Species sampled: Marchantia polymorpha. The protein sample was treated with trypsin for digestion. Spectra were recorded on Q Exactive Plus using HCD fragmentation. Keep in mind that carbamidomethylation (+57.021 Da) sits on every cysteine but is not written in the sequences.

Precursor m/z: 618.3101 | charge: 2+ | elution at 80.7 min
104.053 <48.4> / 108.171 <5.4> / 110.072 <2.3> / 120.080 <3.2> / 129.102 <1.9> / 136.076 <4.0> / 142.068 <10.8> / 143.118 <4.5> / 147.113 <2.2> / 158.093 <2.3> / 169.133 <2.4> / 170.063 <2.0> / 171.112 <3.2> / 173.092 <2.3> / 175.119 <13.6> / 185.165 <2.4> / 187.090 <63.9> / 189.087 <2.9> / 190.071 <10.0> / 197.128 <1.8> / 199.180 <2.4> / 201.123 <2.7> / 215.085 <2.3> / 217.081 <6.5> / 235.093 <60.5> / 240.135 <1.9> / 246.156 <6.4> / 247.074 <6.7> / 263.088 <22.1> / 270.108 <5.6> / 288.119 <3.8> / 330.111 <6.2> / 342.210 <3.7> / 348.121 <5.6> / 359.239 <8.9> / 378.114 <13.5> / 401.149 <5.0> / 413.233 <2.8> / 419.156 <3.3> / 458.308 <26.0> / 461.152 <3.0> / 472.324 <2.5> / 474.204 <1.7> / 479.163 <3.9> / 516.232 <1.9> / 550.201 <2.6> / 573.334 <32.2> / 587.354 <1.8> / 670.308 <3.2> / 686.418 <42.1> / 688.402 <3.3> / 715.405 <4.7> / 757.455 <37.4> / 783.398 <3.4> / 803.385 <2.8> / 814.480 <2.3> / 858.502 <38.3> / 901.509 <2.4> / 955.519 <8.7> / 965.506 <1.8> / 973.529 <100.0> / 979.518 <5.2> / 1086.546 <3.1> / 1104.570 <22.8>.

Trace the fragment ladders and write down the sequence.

The precursor's neutral mass is 1234.606 Da, given m/z 618.3101 and charge 2+.

For the y series, read from the C-terminus and start from water plus a proton (19.018):
y1 175.119: +156.101 = R
y2 246.156: +71.037 = A
y3 359.239: +113.083 = L/I
y4 458.308: +99.069 = V
y5 573.334: +115.026 = D
y6 686.418: +113.084 = L/I
y7 757.455: +71.037 = A
y8 858.502: +101.047 = T
y9 973.529: +115.027 = D
y10 1104.570: +131.041 = M
The whole peptide (MH+) lies 131.04 above the last y ion, matching M

b series, N-terminal residue first, counted from a proton (1.007):
b2 263.088: +262.081 = a gap consistent with D + F, or D + M(+15.99), or M + M
b3 378.114: +115.026 = D
b4 479.163: +101.049 = T
b5 550.201: +71.038 = A

The assignment is MMDTALDVLAR, and calculation gives its mass as 1234.605 Da. Note that the steps do not separate L from I.

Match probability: 0.99
Explained peaks: 104.05: imm M; 158.09: y1-NH3; 173.09: internal TA; 175.12: y1; 189.09: internal DT-CO; 217.08: internal DT; 235.09: a2; 246.16: y2; 247.07: internal MD; 263.09: b2; 270.11: internal DTA-H2O; 288.12: internal DTA; 330.11: internal MDT-H2O; 342.21: y3-NH3; 348.12: internal MDT; 359.24: y3; 378.11: b3; 419.16: internal MDTA; 458.31: y4; 461.15: b4-H2O; 479.16: b4; 550.20: b5; 573.33: y5; 686.42: y6; 757.46: y7; 858.50: y8; 955.52: y9-H2O; 973.53: y9; 1104.57: y10